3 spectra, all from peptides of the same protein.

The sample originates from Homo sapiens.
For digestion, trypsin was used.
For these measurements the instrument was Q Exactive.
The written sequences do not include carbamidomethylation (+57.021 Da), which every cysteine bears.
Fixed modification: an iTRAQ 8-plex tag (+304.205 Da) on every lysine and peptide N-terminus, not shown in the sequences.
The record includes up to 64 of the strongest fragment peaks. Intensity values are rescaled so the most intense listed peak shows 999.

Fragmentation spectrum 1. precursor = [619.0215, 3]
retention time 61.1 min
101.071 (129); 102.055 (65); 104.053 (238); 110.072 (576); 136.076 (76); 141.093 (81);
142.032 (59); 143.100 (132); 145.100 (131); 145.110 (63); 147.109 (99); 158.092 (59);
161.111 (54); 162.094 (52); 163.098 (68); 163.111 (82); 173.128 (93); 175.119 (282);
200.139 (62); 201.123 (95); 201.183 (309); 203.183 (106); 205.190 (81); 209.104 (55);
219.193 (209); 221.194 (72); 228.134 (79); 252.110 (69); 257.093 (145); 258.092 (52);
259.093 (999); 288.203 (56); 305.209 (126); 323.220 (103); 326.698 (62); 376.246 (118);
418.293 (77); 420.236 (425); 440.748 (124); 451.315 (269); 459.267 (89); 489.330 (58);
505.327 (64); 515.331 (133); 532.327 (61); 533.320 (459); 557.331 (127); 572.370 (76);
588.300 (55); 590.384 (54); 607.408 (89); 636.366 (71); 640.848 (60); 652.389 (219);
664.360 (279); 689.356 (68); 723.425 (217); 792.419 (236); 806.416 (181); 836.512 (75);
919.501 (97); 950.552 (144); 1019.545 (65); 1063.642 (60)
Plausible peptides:
1. N[+0.9840]LMQLNLAHNILR 0.99
Assigned peaks: 101.071 immonium Q; 104.053 immonium M; 110.072 immonium H; 158.092 y1-NH3; 175.119 y1; 200.139 internal LN-CO; 209.104 internal AH; 228.134 internal LN; 252.110 internal HN; 288.203 y2; 326.698 y5(2+); 420.236 b1; 505.327 a2; 515.331 y4; 532.327 y9(2+); 533.320 b2; 636.366 a3; 652.389 y5; 664.360 b3; 723.425 y6; 792.419 b4; 836.512 y7; 950.552 y8; 1019.545 b6; 1063.642 y9

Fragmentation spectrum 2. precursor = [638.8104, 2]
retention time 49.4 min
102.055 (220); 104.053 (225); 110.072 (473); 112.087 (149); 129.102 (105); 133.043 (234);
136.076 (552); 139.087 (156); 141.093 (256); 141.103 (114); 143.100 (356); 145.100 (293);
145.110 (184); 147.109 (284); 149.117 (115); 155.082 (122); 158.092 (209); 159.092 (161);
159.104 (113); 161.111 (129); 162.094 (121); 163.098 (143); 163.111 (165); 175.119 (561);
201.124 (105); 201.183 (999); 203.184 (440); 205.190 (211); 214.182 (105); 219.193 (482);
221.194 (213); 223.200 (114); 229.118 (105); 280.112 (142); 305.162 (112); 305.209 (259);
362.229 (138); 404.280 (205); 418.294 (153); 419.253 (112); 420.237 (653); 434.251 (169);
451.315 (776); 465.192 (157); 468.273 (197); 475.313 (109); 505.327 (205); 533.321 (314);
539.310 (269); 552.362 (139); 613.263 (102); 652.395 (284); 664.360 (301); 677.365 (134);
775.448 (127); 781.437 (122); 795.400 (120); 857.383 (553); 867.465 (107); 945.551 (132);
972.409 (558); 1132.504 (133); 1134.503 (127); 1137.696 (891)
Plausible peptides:
1. DLMMCFR 0.95
Assigned peaks: 104.053 immonium M; 112.087 immonium R-NH3; 133.043 immonium C(cam); 158.092 y1-NH3; 175.119 y1; 305.162 y2-NH3; 305.209 cleaved tag; 420.237 b1; 465.192 y3-NH3; 505.327 a2; 533.321 b2; 613.263 y4; 664.360 b3; 795.400 b4; 857.383 y6

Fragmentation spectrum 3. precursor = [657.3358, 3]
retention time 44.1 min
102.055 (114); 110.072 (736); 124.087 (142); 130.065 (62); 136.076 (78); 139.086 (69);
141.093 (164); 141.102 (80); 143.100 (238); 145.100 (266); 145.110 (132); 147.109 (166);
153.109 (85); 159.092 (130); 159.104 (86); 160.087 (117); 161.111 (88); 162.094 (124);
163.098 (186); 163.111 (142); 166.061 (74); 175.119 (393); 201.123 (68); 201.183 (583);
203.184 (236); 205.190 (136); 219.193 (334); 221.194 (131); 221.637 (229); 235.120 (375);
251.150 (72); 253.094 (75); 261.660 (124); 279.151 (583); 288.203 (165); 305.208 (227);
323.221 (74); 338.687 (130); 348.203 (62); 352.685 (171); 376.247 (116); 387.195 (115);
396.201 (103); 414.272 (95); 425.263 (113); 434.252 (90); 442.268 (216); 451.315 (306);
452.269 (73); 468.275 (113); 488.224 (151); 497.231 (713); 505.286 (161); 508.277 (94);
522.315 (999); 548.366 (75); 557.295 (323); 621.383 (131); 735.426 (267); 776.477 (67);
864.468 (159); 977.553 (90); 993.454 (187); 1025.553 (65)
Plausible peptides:
1. HDFSSDLENVPHLR 0.99
Assigned peaks: 102.055 immonium E; 110.072 immonium H; 175.119 y1; 221.637 b1(2+); 235.120 internal PH; 251.150 internal HL; 261.660 y4(2+); 279.151 b2(2+); 288.203 y2; 348.203 internal PHL; 352.685 b3(2+); 387.195 b4-H2O(2+); 396.201 b4(2+); 414.272 a1; 425.263 y3; 442.268 b1; 488.224 b6-H2O(2+); 497.231 b6(2+); 505.286 y4-NH3; 522.315 y4; 557.295 b2; 621.383 y5; 735.426 y6; 864.468 y7; 977.553 y8; 993.454 b6

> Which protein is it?
Prolargin (PRELP, P51888).

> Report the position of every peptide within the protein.
NLMQLNLAHNILR (222-234), HDFSSDLENVPHLR (340-353), DLMMCFR (369-375).

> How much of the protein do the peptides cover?
9%, that is 34 of 382 residues.